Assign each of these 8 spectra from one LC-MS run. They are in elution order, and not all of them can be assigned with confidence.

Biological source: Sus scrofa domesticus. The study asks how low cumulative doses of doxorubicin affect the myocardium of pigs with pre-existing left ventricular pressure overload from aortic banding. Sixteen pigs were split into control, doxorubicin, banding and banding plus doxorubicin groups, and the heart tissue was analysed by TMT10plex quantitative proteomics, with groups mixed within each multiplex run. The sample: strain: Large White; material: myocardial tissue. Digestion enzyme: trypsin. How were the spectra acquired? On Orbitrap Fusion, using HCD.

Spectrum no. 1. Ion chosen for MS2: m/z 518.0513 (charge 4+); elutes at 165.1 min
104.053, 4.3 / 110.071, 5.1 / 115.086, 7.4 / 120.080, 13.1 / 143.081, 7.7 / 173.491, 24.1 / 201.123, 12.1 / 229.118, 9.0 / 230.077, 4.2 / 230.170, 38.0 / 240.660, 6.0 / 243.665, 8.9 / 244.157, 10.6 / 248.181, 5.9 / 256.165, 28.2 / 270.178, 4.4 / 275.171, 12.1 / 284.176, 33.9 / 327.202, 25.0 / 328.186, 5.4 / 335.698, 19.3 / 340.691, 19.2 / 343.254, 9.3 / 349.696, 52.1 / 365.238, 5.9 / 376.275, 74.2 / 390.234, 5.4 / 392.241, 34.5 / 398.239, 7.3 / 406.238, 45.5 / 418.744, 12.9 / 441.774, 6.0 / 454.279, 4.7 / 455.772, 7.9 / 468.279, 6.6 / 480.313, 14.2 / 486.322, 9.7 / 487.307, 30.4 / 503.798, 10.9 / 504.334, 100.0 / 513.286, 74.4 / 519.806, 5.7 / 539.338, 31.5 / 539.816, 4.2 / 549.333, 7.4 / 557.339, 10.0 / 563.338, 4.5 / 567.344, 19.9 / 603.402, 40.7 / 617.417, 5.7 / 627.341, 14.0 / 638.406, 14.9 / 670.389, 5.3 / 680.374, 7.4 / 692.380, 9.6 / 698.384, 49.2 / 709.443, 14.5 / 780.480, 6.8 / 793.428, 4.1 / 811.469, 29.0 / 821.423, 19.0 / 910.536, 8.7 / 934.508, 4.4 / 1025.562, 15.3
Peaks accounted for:
* 376.275 = y1 +K[TMT6plex]
* 504.334 = y2 +Q
* 603.402 = y3 +V
* 343.254 = b1 +[TMT6plex]-L
* 480.313 = b2 +H
* 240.660 = b2^2
* 567.344 = b3 +S
* 284.176 = b3^2
* 698.384 = b4 +M
* 349.696 = b4^2
* 811.469 = b5 +I
* 406.238 = b5^2
* 910.536 = b6 +V
* 455.772 = b6^2
* 1025.562 = b7 +D
* 513.286 = b7^2
* 627.341 = b9^2 +LD
* 486.322 = y2-18
* 487.307 = y2-17
* 244.157 = y2-17^2
* 549.333 = b3-18
* 275.171 = b3-18^2
* 680.374 = b4-18
* 340.691 = b4-18^2
* 670.389 = a4
* 201.123 = internal DL-28
* 229.118 = internal DL
* 230.077 = internal DN
* 327.202 = internal VVQ
* 328.186 = internal IVD
* 104.053 = Imm-M
* 110.071 = Imm-H
* 230.170 = intact tag
Proposed sequence: [TMT6plex]-LHSMIVDLDNVVQK[TMT6plex]
Confidence in the match: confident, 99%
Modifications: a TMT 6/10/11-plex tag on the N-terminus and a TMT 6/10/11-plex tag on K14
Monoisotopic mass: 2068.1756 Da
Error: +0.2 ppm
Cleavages seen: 11 of 13

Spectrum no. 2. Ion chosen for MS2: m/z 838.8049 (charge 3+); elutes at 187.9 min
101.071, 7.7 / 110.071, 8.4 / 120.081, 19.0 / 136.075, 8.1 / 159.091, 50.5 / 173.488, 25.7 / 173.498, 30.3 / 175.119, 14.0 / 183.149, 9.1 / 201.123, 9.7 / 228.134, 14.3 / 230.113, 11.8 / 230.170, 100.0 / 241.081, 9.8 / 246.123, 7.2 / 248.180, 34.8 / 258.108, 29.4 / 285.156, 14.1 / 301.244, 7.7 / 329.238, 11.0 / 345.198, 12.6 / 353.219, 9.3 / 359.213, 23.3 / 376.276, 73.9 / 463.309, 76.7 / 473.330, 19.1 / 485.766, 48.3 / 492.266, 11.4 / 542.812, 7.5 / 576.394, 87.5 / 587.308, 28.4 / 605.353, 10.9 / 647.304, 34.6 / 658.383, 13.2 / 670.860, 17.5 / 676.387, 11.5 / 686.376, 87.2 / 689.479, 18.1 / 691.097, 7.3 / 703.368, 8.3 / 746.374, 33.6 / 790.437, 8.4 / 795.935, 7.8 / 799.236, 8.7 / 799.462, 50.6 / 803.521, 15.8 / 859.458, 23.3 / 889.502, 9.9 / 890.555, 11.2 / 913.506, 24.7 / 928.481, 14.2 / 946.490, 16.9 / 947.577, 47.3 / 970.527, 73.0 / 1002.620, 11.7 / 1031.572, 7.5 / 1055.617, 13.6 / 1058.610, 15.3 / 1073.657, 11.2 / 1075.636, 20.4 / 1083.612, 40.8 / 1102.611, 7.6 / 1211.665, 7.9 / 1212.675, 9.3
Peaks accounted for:
* 376.276 = y1 +K[TMT6plex]
* 463.309 = y2 +S
* 576.394 = y3 +L
* 689.479 = y4 +I
* 803.521 = y5 +N
* 890.555 = y6 +S
* 947.577 = y7 +G
* 1075.636 = y8 +Q
* 359.213 = b1 +[TMT6plex]-E
* 587.308 = b3 +PM
* 686.376 = b4 +V
* 799.462 = b5 +I
* 913.506 = b6 +N
* 970.527 = b7 +G
* 1083.612 = b8 +I
* 1211.665 = b9 +Q
* 1058.610 = y8-17
* 658.383 = a4
* 1055.617 = a8
* 201.123 = internal LS
* 228.134 = internal IN
* 230.113 = internal QE-28
* 258.108 = internal QE
* 285.156 = internal ING
* 101.071 = Imm-Q
* 230.170 = intact tag
* 1212.675 = b9 13C
Proposed sequence: [TMT6plex]-EPMVINGIQEVQGSNILSK[TMT6plex]
Confidence in the match: confident, 99%
Modifications: a TMT 6/10/11-plex tag on the N-terminus and a TMT 6/10/11-plex tag on K19
Monoisotopic mass: 2513.3929 Da
Error: -0.0 ppm
Cleavages seen: 16 of 18

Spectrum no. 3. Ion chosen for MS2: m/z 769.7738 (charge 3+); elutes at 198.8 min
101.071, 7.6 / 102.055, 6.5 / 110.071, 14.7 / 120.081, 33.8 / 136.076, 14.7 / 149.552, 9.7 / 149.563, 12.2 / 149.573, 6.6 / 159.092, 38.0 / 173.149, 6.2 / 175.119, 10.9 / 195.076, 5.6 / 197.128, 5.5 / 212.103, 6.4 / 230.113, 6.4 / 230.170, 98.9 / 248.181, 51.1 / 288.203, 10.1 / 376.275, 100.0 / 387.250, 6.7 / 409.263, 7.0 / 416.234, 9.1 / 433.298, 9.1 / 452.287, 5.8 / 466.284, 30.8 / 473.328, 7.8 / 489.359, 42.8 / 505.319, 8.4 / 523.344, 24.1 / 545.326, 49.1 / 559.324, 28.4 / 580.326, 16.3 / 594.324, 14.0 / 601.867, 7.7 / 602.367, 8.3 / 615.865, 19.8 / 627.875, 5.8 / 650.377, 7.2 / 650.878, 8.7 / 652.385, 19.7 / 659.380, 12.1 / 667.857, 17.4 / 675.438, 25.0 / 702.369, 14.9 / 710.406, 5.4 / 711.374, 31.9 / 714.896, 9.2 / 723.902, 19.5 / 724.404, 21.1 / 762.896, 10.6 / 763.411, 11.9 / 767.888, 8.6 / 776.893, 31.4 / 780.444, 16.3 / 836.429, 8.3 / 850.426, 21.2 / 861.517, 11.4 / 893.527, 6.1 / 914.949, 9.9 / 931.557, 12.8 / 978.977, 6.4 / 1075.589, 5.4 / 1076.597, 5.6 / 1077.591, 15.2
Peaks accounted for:
* 376.275 = y1 +K[TMT6plex]
* 489.359 = y2 +L
* 675.438 = y3 +W
* 861.517 = y4 +W
* 1077.591 = y6 +SE
* 409.263 = b3^2 +[TMT6plex]-K[TMT6plex]TE
* 931.557 = b4 +N
* 466.284 = b4^2
* 559.324 = b5^2 +W
* 615.865 = b6^2 +L
* 659.380 = b7^2 +S
* 723.902 = b8^2 +E
* 650.377 = b7-18^2
* 714.896 = b8-18^2
* 102.055 = Imm-E
* 159.092 = Imm-W
* 230.170 = intact tag
* 650.878 = b7-18^2 13C
* 724.404 = b8^2 13C
Proposed sequence: [TMT6plex]-K[TMT6plex]TENWLSEWWLK[TMT6plex]
Confidence in the match: confident, 99%
Modifications: a TMT 6/10/11-plex tag on the N-terminus, a TMT 6/10/11-plex tag on K1 and a TMT 6/10/11-plex tag on K12
Monoisotopic mass: 2306.3032 Da
Error: -1.6 ppm
Cleavages seen: 9 of 11

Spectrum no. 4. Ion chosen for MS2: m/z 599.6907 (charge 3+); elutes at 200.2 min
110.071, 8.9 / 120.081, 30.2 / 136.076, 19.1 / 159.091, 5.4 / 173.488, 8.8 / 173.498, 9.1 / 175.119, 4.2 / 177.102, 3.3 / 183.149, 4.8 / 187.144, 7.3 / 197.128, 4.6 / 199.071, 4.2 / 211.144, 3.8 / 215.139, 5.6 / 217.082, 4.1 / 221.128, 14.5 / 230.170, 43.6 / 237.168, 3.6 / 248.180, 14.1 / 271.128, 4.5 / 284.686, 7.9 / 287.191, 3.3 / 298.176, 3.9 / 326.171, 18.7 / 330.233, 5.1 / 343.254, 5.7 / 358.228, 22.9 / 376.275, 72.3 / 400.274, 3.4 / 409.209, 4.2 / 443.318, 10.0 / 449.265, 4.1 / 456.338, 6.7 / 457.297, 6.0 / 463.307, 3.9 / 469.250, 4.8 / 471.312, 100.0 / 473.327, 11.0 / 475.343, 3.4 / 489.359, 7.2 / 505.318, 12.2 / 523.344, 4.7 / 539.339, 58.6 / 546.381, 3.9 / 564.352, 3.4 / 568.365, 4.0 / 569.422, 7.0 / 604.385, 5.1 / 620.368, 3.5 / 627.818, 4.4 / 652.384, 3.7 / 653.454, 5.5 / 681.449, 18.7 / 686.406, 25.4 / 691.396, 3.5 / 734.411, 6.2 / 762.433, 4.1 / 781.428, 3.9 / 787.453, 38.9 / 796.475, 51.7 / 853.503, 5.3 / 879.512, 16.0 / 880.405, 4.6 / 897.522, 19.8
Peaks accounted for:
* 376.275 = y1 +K[TMT6plex]
* 539.339 = y2 +Y
* 686.406 = y3 +F
* 787.453 = y4 +T
* 287.191 = b1 +[TMT6plex]-G
* 358.228 = b2 +A
* 471.312 = b3 +L
* 568.365 = b4 +P
* 681.449 = b5 +L
* 796.475 = b6 +D
* 897.522 = b7 +T
* 879.512 = b7-18
* 330.233 = a2
* 443.318 = a3
* 653.454 = a5
* 183.149 = internal LP-28
* 187.144 = internal TI-28
* 197.128 = internal TI-18
* 199.071 = internal DT-18
* 211.144 = internal LP
* 215.139 = internal TI
* 217.082 = internal DT
* 326.171 = internal PLD
* 120.081 = Imm-F
* 136.076 = Imm-Y
* 230.170 = intact tag
Proposed sequence: [TMT6plex]-GALPLDTITFYK[TMT6plex]
Confidence in the match: confident, 99%
Modifications: a TMT 6/10/11-plex tag on the N-terminus and a TMT 6/10/11-plex tag on K12
Monoisotopic mass: 1796.0490 Da
Error: +0.7 ppm
Cleavages seen: 11 of 11

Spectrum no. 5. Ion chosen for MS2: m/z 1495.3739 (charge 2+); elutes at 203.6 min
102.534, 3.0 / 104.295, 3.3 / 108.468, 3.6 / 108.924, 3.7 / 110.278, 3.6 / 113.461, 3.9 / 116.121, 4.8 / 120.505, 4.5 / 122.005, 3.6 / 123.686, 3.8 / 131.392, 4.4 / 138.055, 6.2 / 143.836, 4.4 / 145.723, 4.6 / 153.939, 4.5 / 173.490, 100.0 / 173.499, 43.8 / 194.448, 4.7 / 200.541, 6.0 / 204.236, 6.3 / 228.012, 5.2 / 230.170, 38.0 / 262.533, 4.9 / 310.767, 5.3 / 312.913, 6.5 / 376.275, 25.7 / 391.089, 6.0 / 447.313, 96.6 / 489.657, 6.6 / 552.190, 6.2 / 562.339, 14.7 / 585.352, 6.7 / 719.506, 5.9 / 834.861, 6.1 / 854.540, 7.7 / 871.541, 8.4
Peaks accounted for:
* 376.275 = y1 +K[TMT6plex]
* 447.313 = y2 +A
* 562.339 = y3 +D
* 871.541 = y6 +PVL
* 585.352 = b5
* 854.540 = b7 +LR
* 230.170 = intact tag
Proposed sequence: [TMT6plex]-GVAGALRPLVQAALPATSESPVLDAK[TMT6plex]
Confidence in the match: tentative, 60%

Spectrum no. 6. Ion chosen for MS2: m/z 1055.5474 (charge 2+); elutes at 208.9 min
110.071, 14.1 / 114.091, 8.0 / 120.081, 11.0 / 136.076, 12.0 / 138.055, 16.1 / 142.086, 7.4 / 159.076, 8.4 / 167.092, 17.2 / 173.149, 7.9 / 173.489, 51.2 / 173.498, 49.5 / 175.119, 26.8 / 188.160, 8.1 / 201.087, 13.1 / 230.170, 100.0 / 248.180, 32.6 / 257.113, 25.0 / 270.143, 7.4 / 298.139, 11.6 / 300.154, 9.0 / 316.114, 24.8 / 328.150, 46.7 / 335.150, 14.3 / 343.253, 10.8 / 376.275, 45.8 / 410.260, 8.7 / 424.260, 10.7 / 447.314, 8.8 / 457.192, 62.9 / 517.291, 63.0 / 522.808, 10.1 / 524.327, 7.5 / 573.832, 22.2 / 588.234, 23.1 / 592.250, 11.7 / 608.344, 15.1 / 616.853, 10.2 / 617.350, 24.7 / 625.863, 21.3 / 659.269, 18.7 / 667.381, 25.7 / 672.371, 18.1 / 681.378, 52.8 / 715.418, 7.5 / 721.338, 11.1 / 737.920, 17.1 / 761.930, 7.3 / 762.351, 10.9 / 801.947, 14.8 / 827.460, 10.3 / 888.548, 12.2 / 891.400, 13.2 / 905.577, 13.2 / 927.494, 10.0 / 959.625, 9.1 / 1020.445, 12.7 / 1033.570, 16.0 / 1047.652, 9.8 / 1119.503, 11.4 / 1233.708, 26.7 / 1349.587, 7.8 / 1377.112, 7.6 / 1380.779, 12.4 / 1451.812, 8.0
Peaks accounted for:
* 376.275 = y1 +K[TMT6plex]
* 905.577 = y5
* 1047.652 = y7 +AA
* 1233.708 = y9 +GE
* 1380.779 = y10 +F
* 1451.812 = y11 +A
* 761.930 = y12^2 +A
* 827.460 = y13^2 +M
* 927.494 = y15^2 +AE
* 142.086 = b1 +[Acetyl]-V
* 257.113 = b2 +D
* 328.150 = b3 +A
* 457.192 = b4 +E
* 588.234 = b5 +M
* 659.269 = b6 +A
* 888.548 = y5-17
* 114.091 = a1
* 300.154 = a3
* 316.114 = internal DAE
* 120.081 = Imm-F
* 136.076 = Imm-Y
* 230.170 = intact tag
Proposed sequence: [Acetyl]-VDAEMAAFGEAAPYLRK[TMT6plex]
Confidence in the match: confident, 99%
Modifications: acetylation on the N-terminus and a TMT 6/10/11-plex tag on K17
Monoisotopic mass: 2109.0768 Da
Error: +1.6 ppm
Cleavages seen: 11 of 16

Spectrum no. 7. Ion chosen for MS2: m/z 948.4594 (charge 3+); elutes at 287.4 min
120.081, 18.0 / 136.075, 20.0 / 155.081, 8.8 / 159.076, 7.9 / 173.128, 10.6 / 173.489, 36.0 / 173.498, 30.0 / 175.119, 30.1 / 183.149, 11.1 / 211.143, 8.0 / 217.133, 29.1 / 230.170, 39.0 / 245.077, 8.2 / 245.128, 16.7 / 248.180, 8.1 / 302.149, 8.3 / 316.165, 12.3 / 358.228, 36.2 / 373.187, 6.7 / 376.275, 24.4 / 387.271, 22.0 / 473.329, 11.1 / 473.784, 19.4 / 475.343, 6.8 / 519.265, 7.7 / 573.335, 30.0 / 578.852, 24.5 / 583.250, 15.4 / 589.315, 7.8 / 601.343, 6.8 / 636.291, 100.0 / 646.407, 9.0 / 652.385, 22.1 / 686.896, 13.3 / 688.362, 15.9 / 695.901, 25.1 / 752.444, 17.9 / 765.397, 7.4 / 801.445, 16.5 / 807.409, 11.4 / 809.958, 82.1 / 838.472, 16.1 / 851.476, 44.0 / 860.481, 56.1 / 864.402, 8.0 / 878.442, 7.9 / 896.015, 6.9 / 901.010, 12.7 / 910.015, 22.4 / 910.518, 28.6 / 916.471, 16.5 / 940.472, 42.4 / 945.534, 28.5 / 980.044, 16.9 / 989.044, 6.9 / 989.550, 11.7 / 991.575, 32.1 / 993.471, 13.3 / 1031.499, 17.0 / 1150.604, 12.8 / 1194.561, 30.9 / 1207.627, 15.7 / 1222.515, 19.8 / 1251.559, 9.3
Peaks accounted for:
* 175.119 = y1 +R
* 636.291 = y5
* 864.402 = y7 +LD
* 583.250 = y10^2 +GED
* 1222.515 = y11 +G
* 358.228 = b1 +[TMT6plex]-Q
* 940.472 = b6
* 1150.604 = b8 +PL
* 1207.627 = b9 +G
* 302.149 = internal GPF
* 316.165 = internal PFA
* 373.187 = internal GPFA
* 120.081 = Imm-F
* 230.170 = intact tag
Proposed sequence: [TMT6plex]-QPPWSDPLGPFAVGGEDLDPFGC[Carbamidomethyl]R
Confidence in the match: fairly confident, 90%
Modifications: a TMT 6/10/11-plex tag on the N-terminus and carbamidomethylation on C23
Monoisotopic mass: 2842.3588 Da
Error: -0.8 ppm
Cleavages seen: 9 of 23
Another precursor seems to contribute: [TMT6plex]-FVESDADEELLFNIPFTGNVK[TMT6plex], 3+, precursor 948.17. Ions: y1 376.275, y2 475.343, y4 646.407, b5 807.409, b6 878.442, y7 991.575, b7 993.471, b9 1251.559

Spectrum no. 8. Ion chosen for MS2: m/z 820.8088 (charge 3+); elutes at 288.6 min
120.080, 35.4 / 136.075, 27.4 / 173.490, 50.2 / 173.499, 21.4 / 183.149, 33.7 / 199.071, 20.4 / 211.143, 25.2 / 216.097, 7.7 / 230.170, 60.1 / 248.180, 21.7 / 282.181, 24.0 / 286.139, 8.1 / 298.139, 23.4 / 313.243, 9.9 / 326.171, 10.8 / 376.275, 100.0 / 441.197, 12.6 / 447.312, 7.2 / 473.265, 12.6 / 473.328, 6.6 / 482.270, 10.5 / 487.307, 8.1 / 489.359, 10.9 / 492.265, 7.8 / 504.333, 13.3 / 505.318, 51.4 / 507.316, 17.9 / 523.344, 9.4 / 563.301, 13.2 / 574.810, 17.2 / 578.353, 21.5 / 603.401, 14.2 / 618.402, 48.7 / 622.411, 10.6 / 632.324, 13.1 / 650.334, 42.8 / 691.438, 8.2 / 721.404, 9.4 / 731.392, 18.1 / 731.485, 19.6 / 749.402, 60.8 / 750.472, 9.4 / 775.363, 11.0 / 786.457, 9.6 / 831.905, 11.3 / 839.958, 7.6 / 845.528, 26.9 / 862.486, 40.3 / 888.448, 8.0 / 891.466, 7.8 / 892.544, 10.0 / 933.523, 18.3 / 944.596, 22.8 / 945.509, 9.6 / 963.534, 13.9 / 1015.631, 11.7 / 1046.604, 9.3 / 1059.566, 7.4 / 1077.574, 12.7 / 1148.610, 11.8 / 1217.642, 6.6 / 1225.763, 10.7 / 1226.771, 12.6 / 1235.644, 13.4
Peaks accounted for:
* 376.275 = y1 +K[TMT6plex]
* 505.318 = y2 +E
* 618.402 = y3 +L
* 731.485 = y4 +L
* 845.528 = y5 +N
* 944.596 = y6 +V
* 1015.631 = y7 +A
* 1225.763 = y9 +PL
* 492.265 = b2 +[TMT6plex]-DF
* 563.301 = b3 +A
* 650.334 = b4 +S
* 749.402 = b5 +V
* 862.486 = b6 +L
* 963.534 = b7 +T
* 1077.574 = b8 +N
* 1148.610 = b9 +A
* 1235.644 = b10 +S
* 487.307 = y2-18
* 632.324 = b4-18
* 731.392 = b5-18
* 1059.566 = b8-18
* 1217.642 = b10-18
* 721.404 = a5
* 183.149 = internal PL-28
* 211.143 = internal PL
* 216.097 = internal TN
* 282.181 = internal PLA
* 120.080 = Imm-F
* 230.170 = intact tag
* 1226.771 = y9 13C
Proposed sequence: [TMT6plex]-DFASVLTNASPLAVNLLEK[TMT6plex]
Confidence in the match: confident, 99%
Modifications: a TMT 6/10/11-plex tag on the N-terminus and a TMT 6/10/11-plex tag on K19
Monoisotopic mass: 2459.4041 Da
Error: +0.2 ppm
Cleavages seen: 16 of 18